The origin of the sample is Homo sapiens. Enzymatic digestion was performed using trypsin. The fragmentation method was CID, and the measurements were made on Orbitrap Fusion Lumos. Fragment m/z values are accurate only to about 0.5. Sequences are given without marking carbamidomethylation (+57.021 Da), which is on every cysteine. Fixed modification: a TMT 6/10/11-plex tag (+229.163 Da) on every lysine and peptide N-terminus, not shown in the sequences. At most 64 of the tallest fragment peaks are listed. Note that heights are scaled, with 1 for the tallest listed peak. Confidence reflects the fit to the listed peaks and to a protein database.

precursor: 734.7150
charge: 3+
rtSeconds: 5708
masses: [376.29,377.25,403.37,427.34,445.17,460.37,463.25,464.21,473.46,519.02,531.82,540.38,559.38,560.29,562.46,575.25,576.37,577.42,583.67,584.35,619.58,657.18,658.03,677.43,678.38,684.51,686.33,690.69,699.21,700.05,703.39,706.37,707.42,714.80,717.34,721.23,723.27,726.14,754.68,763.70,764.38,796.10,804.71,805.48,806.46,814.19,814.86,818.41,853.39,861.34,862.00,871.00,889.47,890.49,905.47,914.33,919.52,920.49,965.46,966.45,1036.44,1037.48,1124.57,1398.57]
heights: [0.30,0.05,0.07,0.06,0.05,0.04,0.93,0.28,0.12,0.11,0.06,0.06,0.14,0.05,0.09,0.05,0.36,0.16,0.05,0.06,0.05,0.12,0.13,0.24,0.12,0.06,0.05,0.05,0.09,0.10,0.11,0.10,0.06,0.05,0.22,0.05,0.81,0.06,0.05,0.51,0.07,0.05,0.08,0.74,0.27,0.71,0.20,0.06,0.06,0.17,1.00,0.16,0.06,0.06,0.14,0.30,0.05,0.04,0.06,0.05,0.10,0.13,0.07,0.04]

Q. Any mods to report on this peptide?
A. Negative.

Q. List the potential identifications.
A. ETVFVCASCNQTLSK
Assignment confidence: 0.99
Competing matches: none

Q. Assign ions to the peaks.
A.
| m/z | ion |
|---|---|
| 376.29 | y1 |
| 377.25 | y1 M+1 |
| 463.25 | y2 |
| 464.21 | y2 M+1 |
| 519.02 | b7²⁺ |
| 540.38 | y7²⁺ |
| 559.38 | b3 or y3-NH3 |
| 562.46 | b8²⁺ |
| 576.37 | y3 |
| 577.42 | y3 M+1 |
| 619.58 | y9²⁺ |
| 677.43 | y4 |
| 678.38 | y4 M+1 |
| 699.21 | y10²⁺ or b10²⁺ |
| 706.37 | b4 |
| 763.70 | b11²⁺ |
| 805.48 | y5 or b5 |
| 814.19 | b12²⁺ |
| 861.34 | b13-H2O²⁺ |
| 919.52 | y6 |
| 965.46 | b6 |
| 966.45 | b6 M+1 |
| 1036.44 | b7 |

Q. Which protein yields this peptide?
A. Protrudin (ZFYVE27, Q5T4F4), residues 397 to 411.

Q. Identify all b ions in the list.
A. b4, b6, b7, b8, b11 and b12.

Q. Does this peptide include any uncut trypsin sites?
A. None present.